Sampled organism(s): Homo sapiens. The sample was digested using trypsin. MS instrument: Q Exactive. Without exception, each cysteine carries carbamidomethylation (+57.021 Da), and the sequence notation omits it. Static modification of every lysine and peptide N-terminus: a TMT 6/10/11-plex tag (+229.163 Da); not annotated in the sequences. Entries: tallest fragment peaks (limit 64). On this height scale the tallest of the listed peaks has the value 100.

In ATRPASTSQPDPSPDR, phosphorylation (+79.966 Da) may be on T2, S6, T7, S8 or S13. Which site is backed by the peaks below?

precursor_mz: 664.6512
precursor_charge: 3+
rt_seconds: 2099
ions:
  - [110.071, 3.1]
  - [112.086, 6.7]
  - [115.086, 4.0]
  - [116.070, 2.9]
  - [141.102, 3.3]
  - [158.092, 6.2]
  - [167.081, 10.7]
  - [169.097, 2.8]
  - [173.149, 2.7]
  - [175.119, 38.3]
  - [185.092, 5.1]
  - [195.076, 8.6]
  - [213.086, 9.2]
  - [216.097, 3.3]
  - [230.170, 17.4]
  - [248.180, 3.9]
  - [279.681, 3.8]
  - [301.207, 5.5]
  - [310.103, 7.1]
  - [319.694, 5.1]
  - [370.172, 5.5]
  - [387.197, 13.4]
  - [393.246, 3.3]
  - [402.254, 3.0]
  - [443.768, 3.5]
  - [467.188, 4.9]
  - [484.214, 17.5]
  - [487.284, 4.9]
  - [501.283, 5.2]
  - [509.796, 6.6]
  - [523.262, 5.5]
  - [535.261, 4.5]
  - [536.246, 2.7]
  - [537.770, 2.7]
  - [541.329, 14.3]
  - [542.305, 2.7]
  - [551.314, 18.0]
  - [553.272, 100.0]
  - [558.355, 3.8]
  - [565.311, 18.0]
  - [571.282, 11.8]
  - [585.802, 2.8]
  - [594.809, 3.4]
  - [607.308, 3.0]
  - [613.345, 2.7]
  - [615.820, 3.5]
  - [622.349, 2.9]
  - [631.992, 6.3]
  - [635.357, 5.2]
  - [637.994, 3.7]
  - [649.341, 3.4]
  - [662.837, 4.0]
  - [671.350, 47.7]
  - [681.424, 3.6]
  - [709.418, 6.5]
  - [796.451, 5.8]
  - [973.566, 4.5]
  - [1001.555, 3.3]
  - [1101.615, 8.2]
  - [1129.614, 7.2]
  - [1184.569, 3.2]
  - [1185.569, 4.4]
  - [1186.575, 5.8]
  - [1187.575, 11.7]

Ion(s) b9²⁺ at 565.311, b11²⁺ at 671.350 and b9 at 1129.614: match for S13, no match for S8. Compatible with b9²⁺ at 565.311, b11²⁺ at 671.350 and b9 at 1129.614: S13. Not compatible: T7. b9²⁺ at 565.311, b11²⁺ at 671.350 and b9 at 1129.614: consistent with S13, not with S6. Site: S13. Peptide: ATRPASTSQPDPS(+79.97)PDR.

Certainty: confident, 99%
Annotation: 553.272 (y5-H3PO4); 671.350 (b11²⁺); 175.119 (y1); 565.311 (b9²⁺); 230.170 (tag ion); 541.329 (b3-NH3); 387.197 (y3); 213.086 (int(PD)); 1101.615 (a9); 1129.614 (b9); 112.086 (R-NH3 immonium); 709.418 (b5-NH3); 631.992 (p-H3PO4³⁺); 158.092 (y1-NH3); 796.451 (b6-NH3); 301.207 (b1); 370.172 (y3-NH3); 501.283 (b8²⁺); 319.694 (b4-NH3²⁺); 185.092 (int(PD-CO)); 973.566 (a8); 662.837 (b11-NH3²⁺); 558.355 (b3); 279.681 (b3²⁺); 141.102 (int(PA-CO)); 1001.555 (b8); 216.097 (int(SQ)); 402.254 (b2); 169.097 (int(PA))